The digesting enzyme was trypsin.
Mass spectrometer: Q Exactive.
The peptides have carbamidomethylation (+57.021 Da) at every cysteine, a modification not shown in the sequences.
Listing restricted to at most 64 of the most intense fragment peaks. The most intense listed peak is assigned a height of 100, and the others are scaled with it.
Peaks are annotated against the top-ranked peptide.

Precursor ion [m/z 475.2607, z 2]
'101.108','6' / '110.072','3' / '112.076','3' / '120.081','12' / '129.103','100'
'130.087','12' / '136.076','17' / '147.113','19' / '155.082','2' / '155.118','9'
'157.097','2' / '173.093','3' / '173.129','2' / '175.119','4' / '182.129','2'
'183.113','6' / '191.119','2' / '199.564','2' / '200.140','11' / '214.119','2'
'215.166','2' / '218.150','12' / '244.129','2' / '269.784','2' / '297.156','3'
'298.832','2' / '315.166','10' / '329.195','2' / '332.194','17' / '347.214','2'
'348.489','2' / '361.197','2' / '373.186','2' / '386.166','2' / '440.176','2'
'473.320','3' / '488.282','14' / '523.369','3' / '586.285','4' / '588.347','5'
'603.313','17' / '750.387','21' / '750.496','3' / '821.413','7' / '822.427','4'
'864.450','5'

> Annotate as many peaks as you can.
147.11 y1 +K, 603.31 y5, 750.39 y6 +F, 821.41 y7 +A, 200.14 b2 +KA, 347.21 b3 +F, 129.10 y1-H2O, 130.09 y1-NH3, 244.13 y2-NH3, 586.29 y5-NH3, 182.13 b2-H2O, 183.11 b2-NH3, 329.20 b3-H2O, 101.11 a1, 120.08 imm(F)

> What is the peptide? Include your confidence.
KAFNEVNK, 98%

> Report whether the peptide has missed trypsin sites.
1 in total, after K1.

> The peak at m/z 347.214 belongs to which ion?
The signal at m/z 347.214 corresponds to b3, namely the first 3 residues (KAF), charge 1+.

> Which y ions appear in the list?
y1, y5, y6 and y7.

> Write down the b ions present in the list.
b2 and b3.